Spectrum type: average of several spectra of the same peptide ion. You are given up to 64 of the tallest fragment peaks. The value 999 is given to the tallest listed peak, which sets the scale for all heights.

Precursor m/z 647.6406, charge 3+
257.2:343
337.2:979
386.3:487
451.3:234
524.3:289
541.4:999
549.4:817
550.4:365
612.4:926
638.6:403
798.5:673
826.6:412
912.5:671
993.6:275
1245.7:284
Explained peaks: y4 (541.4), y5 +A (612.4), y6 +W (798.5), y7 +N (912.5), y10 +EGF (1245.7), b3 +AHQ (337.2), b5 +LV (549.4), y2-H2O (257.2), y3-H2O (386.3), y4-NH3 (524.3), b5 13C (550.4)
First choice: AHQLVM[Oxidation]EGFNWAHEQK (prob. 0.90)
Formula: C86H125N25O25S
Monoisotopic mass: 1939.8999 Da
Bonds covered: 7 of 15
Order not fixed by the main ion series: A1-Q3, L4-V5, E7-F9, H13-K16

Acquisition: Species of origin: Zea mays. The technique used to fragment the peptides was HCD. Low-resolution MS/MS; allow 0.5 m/z on fragment masses.